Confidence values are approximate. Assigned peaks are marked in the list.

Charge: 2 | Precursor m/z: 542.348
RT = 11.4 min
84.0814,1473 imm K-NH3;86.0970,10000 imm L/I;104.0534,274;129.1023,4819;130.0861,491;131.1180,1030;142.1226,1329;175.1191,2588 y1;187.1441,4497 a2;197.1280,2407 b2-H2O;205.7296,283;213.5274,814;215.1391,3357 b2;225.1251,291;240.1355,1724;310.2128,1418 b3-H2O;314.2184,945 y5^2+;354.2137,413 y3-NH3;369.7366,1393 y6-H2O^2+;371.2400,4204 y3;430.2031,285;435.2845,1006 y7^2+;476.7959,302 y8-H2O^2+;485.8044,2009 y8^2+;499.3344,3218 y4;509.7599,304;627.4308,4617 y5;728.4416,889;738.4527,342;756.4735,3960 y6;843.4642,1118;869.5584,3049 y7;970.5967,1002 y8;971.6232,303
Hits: {"ITLEKKPVR": 0.99}
Modifications: none | Chemical formula: C49H90N14O13 | Explained intensity: 78% | Bonds covered: 7 of 8 | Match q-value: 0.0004

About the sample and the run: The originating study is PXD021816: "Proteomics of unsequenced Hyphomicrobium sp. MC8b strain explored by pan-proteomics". The sample was taken from Hyphomicrobium sp. MC8b. Conditions of this sample: strain: MC8b; material: cells; medium: mineral minimal medium; time: exponential phase; genome: PRJEB40967. The proteins were cleaved with trypsin. Acquired on Q Exactive HF.